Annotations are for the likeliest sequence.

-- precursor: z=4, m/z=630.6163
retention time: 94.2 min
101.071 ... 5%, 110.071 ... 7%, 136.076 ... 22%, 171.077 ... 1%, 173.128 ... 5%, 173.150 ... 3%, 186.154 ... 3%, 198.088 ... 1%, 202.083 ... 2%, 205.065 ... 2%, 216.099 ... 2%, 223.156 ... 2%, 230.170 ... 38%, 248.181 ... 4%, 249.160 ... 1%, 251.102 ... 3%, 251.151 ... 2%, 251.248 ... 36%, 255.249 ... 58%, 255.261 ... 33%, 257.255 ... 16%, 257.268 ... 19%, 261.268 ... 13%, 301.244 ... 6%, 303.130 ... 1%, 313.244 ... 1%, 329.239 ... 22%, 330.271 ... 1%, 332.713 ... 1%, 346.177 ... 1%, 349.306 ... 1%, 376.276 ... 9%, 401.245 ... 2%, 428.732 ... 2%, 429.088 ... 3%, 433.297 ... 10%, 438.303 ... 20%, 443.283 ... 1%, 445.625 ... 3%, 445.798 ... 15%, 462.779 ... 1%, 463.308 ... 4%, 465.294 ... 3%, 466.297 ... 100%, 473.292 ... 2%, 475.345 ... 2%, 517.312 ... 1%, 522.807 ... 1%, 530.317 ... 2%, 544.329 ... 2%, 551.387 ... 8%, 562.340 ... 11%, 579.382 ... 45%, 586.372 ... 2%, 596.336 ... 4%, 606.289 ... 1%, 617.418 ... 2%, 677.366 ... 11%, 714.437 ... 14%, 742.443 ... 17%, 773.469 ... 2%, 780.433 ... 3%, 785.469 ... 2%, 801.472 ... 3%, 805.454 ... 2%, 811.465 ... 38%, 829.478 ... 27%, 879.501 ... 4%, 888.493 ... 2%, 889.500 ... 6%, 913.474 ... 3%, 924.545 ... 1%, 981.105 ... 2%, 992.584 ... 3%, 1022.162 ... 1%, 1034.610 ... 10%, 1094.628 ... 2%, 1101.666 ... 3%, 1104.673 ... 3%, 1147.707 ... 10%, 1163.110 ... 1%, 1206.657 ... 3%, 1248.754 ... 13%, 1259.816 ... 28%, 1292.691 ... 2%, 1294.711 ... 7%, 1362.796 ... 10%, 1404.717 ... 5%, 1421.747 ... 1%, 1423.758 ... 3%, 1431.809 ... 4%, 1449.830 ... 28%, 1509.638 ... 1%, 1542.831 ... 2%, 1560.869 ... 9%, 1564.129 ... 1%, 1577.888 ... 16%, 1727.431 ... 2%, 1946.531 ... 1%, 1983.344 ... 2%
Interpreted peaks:
466.297 → b2
579.382 → b3
230.170 → cleaved tag
811.465 → b5-H2O
1449.830 → y9
829.478 → b5
136.076 → Imm-Y
329.239 → b1
438.303 → a2
742.443 → b4
1577.888 → y10
1248.754 → y7
562.340 → y3
677.366 → y4
1147.707 → y6
433.297 → y2
1362.796 → y8
1560.869 → y10-NH3
376.276 → y1
551.387 → a3
110.071 → Imm-H
301.244 → a1
889.500 → y12^2
101.071 → Imm-Q
1431.809 → y9-H2O
251.102 → internal YS
202.083 → internal SN
544.329 → y3-H2O
216.099 → internal QS
223.156 → internal HL-CO
251.151 → internal HL
473.292 → internal K(tmt)D
586.372 → internal LK(tmt)D
198.088 → internal QS-H2O
462.779 → b6-H2O^2
924.545 → b6-H2O
303.130 → internal SNT
Likeliest peptide: (tmt)-VHLYSIQSNTLK(tmt)DEGK(tmt) (confidence 99%)
Mass error: -0.1 ppm; Bond coverage: 14 of 15; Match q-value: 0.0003

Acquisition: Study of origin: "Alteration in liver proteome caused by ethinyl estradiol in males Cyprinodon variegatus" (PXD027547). Origin (species): Cyprinodon variegatus. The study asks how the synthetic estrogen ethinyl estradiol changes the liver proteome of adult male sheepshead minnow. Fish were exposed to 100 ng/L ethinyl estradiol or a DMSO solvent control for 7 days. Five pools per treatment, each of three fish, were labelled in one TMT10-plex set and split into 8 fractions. Recorded for this sample: run type: fraction series; material: liver; sex: male; TMT mix: 5 ethinyl estradiol 100 ng/L pools and 5 solvent control (DMSO) pools; time: 7 days exposure. Digestion of the proteins employed trypsin. What were the spectra measured on? LTQ Orbitrap Elite.